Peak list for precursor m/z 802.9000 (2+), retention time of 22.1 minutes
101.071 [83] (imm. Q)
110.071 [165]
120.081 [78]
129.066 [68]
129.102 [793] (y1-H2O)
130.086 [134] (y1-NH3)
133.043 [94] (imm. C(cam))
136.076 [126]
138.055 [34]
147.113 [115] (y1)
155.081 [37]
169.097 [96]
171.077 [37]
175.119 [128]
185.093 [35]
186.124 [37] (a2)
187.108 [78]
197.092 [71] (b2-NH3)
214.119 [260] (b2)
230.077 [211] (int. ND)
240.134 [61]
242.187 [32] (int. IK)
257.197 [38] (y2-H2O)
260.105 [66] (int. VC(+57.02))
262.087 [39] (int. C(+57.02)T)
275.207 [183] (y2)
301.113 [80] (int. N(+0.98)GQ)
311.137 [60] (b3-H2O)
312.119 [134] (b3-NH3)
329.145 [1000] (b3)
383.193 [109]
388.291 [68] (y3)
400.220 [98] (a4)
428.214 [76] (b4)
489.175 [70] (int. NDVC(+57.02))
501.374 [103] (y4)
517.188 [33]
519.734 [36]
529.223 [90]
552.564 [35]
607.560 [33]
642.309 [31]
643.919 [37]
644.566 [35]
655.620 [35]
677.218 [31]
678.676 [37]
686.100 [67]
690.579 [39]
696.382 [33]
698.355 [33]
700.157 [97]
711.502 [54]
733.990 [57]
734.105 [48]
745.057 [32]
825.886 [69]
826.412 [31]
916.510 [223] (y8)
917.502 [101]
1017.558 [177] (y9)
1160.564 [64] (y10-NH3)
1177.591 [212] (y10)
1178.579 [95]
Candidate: VNDVC(+57.02)TN(+0.98)GQDLIKK
Probability: 70%
Could also be: VNDVC(+57.02)TNGQ(+0.98)DLIKK (25%)
These differ only in where the modification sits.
Source protein: Spectrin alpha chain, non-erythrocytic 1 (SPTAN1, Q13813)
Protein's organism: Homo sapiens
Observed mass: 1603.785 Da

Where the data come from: The origin of the sample is Homo sapiens. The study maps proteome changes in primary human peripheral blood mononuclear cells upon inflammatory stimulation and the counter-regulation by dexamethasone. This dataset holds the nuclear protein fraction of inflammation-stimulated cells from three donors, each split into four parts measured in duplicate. Recorded for this sample: material: peripheral blood mononuclear cells; treatment: inflammatory stimulation; extract: nuclear proteins; method: Q Exactive LC-MS/MS. Peptides were produced with trypsin as the protease. Tandem mass spectra were obtained by HCD.